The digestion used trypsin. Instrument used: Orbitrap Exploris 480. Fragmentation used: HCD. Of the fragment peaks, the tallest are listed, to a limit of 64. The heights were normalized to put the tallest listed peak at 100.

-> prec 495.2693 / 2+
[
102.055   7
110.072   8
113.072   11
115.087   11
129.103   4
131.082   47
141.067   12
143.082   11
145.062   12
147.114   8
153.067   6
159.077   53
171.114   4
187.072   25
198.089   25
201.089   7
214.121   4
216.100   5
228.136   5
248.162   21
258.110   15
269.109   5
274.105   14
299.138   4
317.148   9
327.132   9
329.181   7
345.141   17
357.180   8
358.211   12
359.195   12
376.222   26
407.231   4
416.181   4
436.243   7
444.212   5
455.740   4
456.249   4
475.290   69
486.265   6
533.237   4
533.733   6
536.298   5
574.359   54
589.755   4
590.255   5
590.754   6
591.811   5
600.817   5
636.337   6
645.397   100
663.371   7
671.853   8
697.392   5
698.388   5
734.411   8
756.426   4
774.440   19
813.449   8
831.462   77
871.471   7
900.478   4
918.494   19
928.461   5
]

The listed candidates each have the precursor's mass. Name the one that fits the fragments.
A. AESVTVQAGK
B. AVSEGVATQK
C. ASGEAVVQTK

Best fit: C

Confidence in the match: high
What each peak is:
- imm. E, 102.055
- y1-H2O, 129.103
- a2, 131.082
- b2-H2O, 141.067
- int SG, 145.062
- y1, 147.114
- b2, 159.077
- int AV, 171.114
- int GE, 187.072
- b3-H2O, 198.089
- int EA, 201.089
- b3, 216.100
- int VQ, 228.136
- y2, 248.162
- int GEA, 258.110
- int SGE, 274.105
- a4, 317.148
- b4-H2O, 327.132
- int VQT, 329.181
- b4, 345.141
- int GEAV, 357.180
- y3-H2O, 358.211
- y3-NH3, 359.195
- y3, 376.222
- y8-H2O^2, 407.231
- b5, 416.181
- y4, 475.290
- parent-H2O^2, 486.265
- y5, 574.359
- y6, 645.397
- y7-H2O, 756.426
- y7, 774.440
- y8-H2O, 813.449
- y8, 831.462
- y9-H2O, 900.478
- y9, 918.494